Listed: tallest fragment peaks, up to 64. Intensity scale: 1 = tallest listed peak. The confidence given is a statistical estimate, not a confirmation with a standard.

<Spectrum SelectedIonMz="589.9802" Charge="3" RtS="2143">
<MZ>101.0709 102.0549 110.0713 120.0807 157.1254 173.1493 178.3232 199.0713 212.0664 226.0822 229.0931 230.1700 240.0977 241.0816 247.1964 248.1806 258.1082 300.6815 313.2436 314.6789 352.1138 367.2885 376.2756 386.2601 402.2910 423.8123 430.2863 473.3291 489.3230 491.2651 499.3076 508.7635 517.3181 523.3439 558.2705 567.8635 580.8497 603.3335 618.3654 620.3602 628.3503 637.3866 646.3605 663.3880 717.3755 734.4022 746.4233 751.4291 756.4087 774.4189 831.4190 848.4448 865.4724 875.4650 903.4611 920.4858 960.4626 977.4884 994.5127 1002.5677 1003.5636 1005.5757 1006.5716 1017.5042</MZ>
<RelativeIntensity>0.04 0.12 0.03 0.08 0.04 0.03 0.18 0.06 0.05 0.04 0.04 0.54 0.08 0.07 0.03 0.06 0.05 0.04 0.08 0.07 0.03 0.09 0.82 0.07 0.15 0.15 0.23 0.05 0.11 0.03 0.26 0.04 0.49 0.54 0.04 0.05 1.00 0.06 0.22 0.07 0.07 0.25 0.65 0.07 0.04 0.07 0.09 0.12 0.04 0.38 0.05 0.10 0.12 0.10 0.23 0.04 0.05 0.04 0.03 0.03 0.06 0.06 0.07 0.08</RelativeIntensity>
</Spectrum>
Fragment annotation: y1 +K[+229.1629] 376.2756 | y2 +F 523.3439 | y3 +N 637.3866 | y4 +N 751.4291 | y5 +N 865.4724 | y6 +E 994.5127 | b1 +[+229.1629]-K[+72.0211] 430.2863 | b2 +S 517.3181 | b3 +E 646.3605 | b4 +Q 774.4189 | b5 +E 903.4611 | b6 +N 1017.5042 | y3-NH3 620.3602 | y4-NH3 734.4022 | y5-NH3 848.4448 | y6-NH3 977.4884 | b2-H2O 499.3076 | b3-H2O 628.3503 | b3-H2O++ 314.6789 | b4-H2O 756.4087 | a1 402.2910 | a2 489.3230 | a3 618.3654 | a4 746.4233 | a5 875.4650 | int(NN) 229.0931 | int(EQ-H2O) 240.0977 | int(EQ) 258.1082 | immonium Q 101.0709 | immonium E 102.0549 | immonium F 120.0807 | whole tag 230.1700
Leading candidate: [+229.1629]-K[+72.0211]SEQENNNFK[+229.1629]
Match confidence: 0.75
Runners-up: anything else [0.25]
Neutral mass: 1766.919 Da

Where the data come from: The sample was obtained from Mus musculus. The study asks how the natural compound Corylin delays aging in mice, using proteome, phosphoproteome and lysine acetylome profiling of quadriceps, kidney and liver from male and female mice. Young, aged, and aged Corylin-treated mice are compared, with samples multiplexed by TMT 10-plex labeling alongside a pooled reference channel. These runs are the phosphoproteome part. Conditions of this sample: strain: C57BL/6J; material: quadriceps muscle; extract: TiO2 phosphopeptide enrichment (acetyl-lysine flow-through); sex: male; mixed groups: young, aged, aged + Corylin, pooled reference. The peptides result from digestion with trypsin. Measured on Orbitrap Fusion Lumos.